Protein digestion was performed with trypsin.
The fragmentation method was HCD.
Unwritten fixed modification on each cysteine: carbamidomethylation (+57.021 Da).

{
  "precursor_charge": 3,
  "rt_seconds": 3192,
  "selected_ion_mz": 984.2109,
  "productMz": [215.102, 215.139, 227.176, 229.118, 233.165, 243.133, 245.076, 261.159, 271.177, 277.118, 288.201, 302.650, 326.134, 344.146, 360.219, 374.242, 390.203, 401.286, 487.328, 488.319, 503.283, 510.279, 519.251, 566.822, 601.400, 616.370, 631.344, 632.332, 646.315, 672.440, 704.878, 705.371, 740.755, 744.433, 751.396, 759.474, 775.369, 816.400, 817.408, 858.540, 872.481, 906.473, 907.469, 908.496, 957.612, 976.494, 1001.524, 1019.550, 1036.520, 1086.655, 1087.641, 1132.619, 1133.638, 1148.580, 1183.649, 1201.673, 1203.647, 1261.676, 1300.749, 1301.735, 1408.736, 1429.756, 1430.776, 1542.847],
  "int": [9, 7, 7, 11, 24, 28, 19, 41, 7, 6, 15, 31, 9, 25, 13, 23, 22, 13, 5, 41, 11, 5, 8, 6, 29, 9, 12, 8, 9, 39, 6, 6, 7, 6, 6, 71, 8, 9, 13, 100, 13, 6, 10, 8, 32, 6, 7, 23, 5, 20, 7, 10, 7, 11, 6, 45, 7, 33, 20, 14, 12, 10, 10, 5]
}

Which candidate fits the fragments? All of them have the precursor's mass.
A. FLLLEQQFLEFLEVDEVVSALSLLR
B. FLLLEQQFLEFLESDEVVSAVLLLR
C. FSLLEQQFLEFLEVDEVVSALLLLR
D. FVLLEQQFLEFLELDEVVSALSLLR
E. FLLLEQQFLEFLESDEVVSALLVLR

FLLLEQQFLEFLEVDEVVSALSLLR, choice A. The counts of b and y ions that match are 22 for A, 14 for B, 2 for C, 10 for D and 13 for E.

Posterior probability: 0.99
Ions assigned: {"VD internal": 215.102, "LE-CO internal": 215.139, "LL internal": 227.176, "EV internal": 229.118, "a2+": 233.165, "LE internal": 243.133, "DE internal": 245.076, "b2+": 261.159, "y2-NH3+": 271.177, "EF internal": 277.118, "y2+": 288.201, "EVD-H2O internal": 326.134, "EVD internal": 344.146, "b3+": 374.242, "FLE internal": 390.203, "y3+": 401.286, "b4+": 487.328, "y4+": 488.319, "LEFL internal": 503.283, "y5+": 601.400, "b5+": 616.370, "y6+": 672.440, "b6+": 744.433, "y7+": 759.474, "y8+": 858.540, "b7+": 872.481, "y9+": 957.612, "b8+": 1019.550, "y10+": 1086.655, "b9+": 1132.619, "y11-H2O+": 1183.649, "y11+": 1201.673, "b10+": 1261.676, "y12+": 1300.749, "b11+": 1408.736, "y14+": 1542.847}